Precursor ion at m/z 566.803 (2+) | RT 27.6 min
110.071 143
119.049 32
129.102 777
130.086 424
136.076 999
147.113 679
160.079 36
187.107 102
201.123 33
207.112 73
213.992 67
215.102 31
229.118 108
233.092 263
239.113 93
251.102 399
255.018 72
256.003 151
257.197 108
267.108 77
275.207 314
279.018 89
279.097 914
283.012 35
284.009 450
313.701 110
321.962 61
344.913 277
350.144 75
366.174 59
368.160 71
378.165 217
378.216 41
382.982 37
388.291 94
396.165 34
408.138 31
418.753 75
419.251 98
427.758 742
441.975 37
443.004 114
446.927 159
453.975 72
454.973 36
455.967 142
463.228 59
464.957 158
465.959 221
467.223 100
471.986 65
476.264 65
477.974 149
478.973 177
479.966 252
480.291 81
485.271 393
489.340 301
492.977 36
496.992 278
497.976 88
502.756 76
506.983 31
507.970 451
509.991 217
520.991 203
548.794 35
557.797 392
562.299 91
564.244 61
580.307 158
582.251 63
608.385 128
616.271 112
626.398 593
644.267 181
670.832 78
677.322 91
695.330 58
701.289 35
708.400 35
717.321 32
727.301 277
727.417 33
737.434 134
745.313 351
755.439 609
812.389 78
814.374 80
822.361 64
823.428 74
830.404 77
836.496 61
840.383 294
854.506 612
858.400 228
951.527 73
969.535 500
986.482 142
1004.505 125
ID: YDVEHTIKK
Conf.: firm
PTMs: none
Matched intensity: 66%
Order not shown by the fragments: none
Annotated peaks: 147.11 is y1; 275.21 is y2; 388.29 is y3; 489.34 is y4; 626.40 is y5; 313.70 is y5 2+; 755.44 is y6; 854.51 is y7; 427.76 is y7 2+; 969.54 is y8; 485.27 is y8 2+; 279.10 is b2; 378.17 is b3; 644.27 is b5; 745.31 is b6; 858.40 is b7; 129.10 is y1-H2O; 130.09 is y1-NH3; 257.20 is y2-H2O; 608.39 is y5-H2O; 737.43 is y6-H2O; 836.50 is y7-H2O; 418.75 is y7-H2O 2+; 951.53 is y8-H2O; 476.26 is y8-H2O 2+; 727.30 is b6-H2O; 840.38 is b7-H2O; 251.10 is a2; 616.27 is a5; 717.32 is a6; 830.40 is a7; 557.80 is parent-H2O 2+; 187.11 is int(DV-CO); 201.12 is int(VE-CO); 215.10 is int(DV); 229.12 is int(VE); 239.11 is int(HT); 267.11 is int(EH); 366.17 is int(VEH); 467.22 is int(VEHT); 480.29 is int(HTIK); 110.07 is imm. H; 136.08 is imm. Y

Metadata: Origin (species): Homo sapiens. Precursors were fragmented using HCD.